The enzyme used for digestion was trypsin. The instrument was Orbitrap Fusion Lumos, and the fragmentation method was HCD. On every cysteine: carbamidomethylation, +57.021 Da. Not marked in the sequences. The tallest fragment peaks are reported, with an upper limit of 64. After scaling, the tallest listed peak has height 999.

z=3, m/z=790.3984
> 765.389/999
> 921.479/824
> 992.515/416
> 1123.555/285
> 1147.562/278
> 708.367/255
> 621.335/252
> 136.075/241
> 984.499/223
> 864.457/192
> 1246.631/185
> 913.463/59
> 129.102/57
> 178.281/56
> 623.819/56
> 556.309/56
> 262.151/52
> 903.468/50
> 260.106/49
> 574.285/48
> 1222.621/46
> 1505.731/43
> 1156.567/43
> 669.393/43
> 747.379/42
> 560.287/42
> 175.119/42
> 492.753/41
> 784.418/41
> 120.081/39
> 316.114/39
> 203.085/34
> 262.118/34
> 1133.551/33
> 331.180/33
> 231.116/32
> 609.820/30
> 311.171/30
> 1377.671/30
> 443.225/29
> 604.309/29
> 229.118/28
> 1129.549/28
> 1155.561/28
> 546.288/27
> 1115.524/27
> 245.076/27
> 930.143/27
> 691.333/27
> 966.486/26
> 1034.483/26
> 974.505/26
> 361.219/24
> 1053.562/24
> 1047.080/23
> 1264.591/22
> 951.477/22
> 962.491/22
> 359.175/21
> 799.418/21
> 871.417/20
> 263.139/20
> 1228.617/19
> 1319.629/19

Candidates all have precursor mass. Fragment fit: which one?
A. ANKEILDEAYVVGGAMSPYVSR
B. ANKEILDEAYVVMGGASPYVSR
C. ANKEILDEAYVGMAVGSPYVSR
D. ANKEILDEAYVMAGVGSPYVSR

Select D (ANKEILDEAYVMAGVGSPYVSR). Series b and y, matched ions: 19 for A, 19 for B, 22 for C and 25 for D.

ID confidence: 0.99
What each peak is: 175.12 (y1) | 262.15 (y2) | 361.22 (y3) | 621.34 (y5) | 311.17 (y5^2) | 708.37 (y6) | 765.39 (y7) | 864.46 (y8) | 921.48 (y9) | 992.52 (y10) | 1123.56 (y11) | 1222.62 (y12) | 443.23 (b4) | 556.31 (b5) | 669.39 (b6) | 784.42 (b7) | 913.46 (b8) | 984.50 (b9) | 492.75 (b9^2) | 1147.56 (b10) | 574.29 (b10^2) | 1246.63 (b11) | 623.82 (b11^2) | 1377.67 (b12) | 1505.73 (b14) | 604.31 (y5-17) | 747.38 (y7-18) | 903.47 (y9-18) | 974.51 (y10-18) | 966.49 (b9-18) | 1129.55 (b10-18) | 1228.62 (b11-18) | 203.09 (int. MA) | 229.12 (int. LD) | 231.12 (int. VM) | 245.08 (int. DE) | 260.11 (int. MAG) | 263.14 (int. YV) | 316.11 (int. DEA) | 359.18 (int. VMAG) | 136.08 (Imm-Y)